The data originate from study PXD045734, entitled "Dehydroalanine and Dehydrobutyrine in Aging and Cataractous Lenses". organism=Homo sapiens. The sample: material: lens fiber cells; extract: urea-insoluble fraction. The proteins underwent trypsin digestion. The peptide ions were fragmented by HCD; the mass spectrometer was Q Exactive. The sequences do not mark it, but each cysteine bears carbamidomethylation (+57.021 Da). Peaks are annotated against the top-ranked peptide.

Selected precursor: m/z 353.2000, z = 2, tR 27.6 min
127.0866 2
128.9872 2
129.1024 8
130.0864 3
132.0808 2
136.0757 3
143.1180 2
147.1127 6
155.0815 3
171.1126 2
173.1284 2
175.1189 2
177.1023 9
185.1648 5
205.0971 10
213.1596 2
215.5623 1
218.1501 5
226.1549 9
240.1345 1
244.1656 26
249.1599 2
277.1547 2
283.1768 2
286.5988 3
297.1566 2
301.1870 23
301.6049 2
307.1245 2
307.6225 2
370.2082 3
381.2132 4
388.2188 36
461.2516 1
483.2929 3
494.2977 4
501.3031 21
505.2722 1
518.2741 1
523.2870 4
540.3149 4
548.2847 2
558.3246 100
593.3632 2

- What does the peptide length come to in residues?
  Number of residues: 7.

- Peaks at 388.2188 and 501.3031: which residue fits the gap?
  That is a gap of 113.0843, so it matches leucine or isoleucine (L/I) (residue mass 113.0841).

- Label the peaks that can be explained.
  - GP-CO internal, 127.0866
- y1-H2O, 129.1024
- y1-NH3, 130.0864
- GL-CO internal, 143.1180
- y1, 147.1127
- GP internal, 155.0815
- GL internal, 171.1126
- a2, 177.1023
- b2, 205.0971
- y2-H2O, 226.1549
- y2, 244.1656
- y3-H2O, 283.1768
- y3, 301.1870
- y4-H2O, 370.2082
- y4, 388.2188
- y5-H2O, 483.2929
- y5, 501.3031
- y6-H2O, 540.3149
- y6, 558.3246

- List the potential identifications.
  FGLSGPK [0.99]

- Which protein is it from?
  Periaxin (PRX, Q9BXM0), residues 936 to 942.

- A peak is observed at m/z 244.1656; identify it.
  m/z 244.1656 = y2; the last 2 residues (PK), charge 1+.